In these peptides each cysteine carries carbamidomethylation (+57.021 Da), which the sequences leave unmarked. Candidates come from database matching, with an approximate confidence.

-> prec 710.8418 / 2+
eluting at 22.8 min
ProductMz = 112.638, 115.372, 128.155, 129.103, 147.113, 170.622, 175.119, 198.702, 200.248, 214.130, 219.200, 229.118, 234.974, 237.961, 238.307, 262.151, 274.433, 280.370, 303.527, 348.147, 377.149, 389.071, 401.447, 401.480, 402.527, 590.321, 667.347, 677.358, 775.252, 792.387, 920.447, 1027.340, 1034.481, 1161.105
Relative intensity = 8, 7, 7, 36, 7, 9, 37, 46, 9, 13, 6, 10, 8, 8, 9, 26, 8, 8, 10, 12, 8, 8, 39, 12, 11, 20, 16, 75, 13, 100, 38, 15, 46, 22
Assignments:
mz,ion
175.119,y1
262.151,y2
590.321,y5
677.358,y6
792.387,y7
920.447,y8
1034.481,y9
229.118,b2
Sequences that fit:
1. IDGTNQDSSQISR: 90%
PTMs: none; Molecular formula: C55H93N19O25; Theoretical neutral mass: 1419.6590 Da; Error: +7.1 ppm; Intensity explained: 50%; Bond coverage: 8 of 12; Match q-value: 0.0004; Organism: Schistosoma mansoni

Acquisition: The sample analysed here came from Schistosoma mansoni. The peptides result from digestion with trypsin.